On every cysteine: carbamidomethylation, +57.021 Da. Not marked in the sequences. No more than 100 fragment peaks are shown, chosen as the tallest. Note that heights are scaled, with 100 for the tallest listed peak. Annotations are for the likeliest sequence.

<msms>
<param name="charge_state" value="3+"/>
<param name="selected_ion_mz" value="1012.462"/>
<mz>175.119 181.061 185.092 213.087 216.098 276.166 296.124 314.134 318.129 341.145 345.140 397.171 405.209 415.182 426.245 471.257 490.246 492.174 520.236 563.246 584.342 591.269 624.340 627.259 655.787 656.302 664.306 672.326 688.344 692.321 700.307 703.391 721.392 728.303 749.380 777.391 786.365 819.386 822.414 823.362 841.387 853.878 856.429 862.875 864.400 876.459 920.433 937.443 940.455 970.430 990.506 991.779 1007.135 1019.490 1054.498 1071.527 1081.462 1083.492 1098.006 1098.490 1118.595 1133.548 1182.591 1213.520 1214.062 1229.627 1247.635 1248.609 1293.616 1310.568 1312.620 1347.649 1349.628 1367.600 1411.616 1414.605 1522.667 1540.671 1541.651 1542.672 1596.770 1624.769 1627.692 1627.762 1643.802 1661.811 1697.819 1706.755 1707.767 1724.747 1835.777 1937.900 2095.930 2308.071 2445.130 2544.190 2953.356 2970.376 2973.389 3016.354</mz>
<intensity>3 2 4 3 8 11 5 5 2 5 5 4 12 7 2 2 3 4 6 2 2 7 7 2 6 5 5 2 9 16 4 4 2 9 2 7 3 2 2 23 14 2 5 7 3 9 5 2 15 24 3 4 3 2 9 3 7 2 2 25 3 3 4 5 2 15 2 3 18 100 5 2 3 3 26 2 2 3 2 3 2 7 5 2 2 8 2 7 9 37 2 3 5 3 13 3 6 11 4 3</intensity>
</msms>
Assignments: 175.119 y1, 276.166 y2, 405.209 y3, 520.236 y4, 591.269 y5, 692.321 y6, 823.362 y7, 970.430 y8, 1098.490 y9, 1213.520 y10, 1310.568 y11, 655.787 y11++, 1411.616 y12, 1540.671 y13, 1627.692 y14, 1724.747 y15, 862.875 y15++, 2095.930 y18, 1098.006 y19++, 2308.071 y20, 2544.190 y22, 216.098 b2, 345.140 b3, 492.174 b4, 728.303 b6, 841.387 b7, 940.455 b8, 1054.498 b9, 1182.591 b10, 1624.769 b14, 1937.900 b17, 1081.462 y9-NH3, 853.878 y15-H2O++, 1835.777 y16-H2O, 664.306 b6-CH4SO, 777.391 b7-CH4SO, 876.459 b8-CH4SO, 990.506 b9-CH4SO, 1118.595 b10-CH4SO, 1247.635 b11-CH4SO, 1293.616 b11-H2O, 1661.811 b15-CH4SO, 1214.062 b21-H2O++, 700.307 a6, 1596.770 a14, 185.092 internal-PS, 213.087 internal-PD, 296.124 internal-EPS-H2O, 314.134 internal-EPS, 318.129 internal-SET, 341.145 internal-PDQ, 415.182 internal-PSET, 471.257 internal-VNKE, 627.259 internal-PSETPD
Putative IDs:
* SQEM(ox)VHLVNKEPSETPDQFMTADETR, 99%
Modifications: oxidation on M4
Share of listed intensity explained: 73%
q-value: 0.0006
Precursor neutral mass: 3034.364 Da
Order taken from the database: S1-Q2, V5-H6

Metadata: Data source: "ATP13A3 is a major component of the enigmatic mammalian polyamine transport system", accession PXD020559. The sample comes from Cricetulus griseus. Conditions of this sample: strain: CHO cells; material: cells; extract: membrane fraction. Protease: trypsin. The data come from Q Exactive HF. Where isotope peaks gave a fragment's charge, it was converted to its singly charged m/z.